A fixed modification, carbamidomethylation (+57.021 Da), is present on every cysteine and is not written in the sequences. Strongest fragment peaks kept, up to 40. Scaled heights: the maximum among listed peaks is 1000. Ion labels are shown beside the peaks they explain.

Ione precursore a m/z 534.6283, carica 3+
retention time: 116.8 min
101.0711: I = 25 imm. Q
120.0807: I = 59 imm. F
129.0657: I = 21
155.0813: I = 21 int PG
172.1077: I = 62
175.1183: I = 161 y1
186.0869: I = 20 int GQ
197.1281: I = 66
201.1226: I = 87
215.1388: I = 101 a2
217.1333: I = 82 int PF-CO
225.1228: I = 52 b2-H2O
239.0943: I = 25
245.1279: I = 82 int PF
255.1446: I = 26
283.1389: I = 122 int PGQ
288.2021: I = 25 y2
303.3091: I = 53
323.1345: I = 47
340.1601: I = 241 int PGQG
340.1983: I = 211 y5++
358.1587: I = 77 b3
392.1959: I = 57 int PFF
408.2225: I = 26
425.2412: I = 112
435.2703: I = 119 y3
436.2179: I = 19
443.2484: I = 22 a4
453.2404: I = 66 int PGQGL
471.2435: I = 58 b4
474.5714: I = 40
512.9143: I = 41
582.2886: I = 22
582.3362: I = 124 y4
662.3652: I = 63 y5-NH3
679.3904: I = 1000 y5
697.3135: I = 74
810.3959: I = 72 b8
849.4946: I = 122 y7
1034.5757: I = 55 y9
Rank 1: EIDIPGQGLPFFLR, 0.99
PTMs: none | Error: +1.1 ppm | Explained intensity: 81% | Bond coverage: 10 of 13 | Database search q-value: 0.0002 | Protein match: Mucin-4 (MUC4, A0A2B4RR96) | Order not shown by the fragments: E1-D3, G6-Q7

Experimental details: The protein sample was treated with trypsin for digestion. Instrument | Q Exactive HF.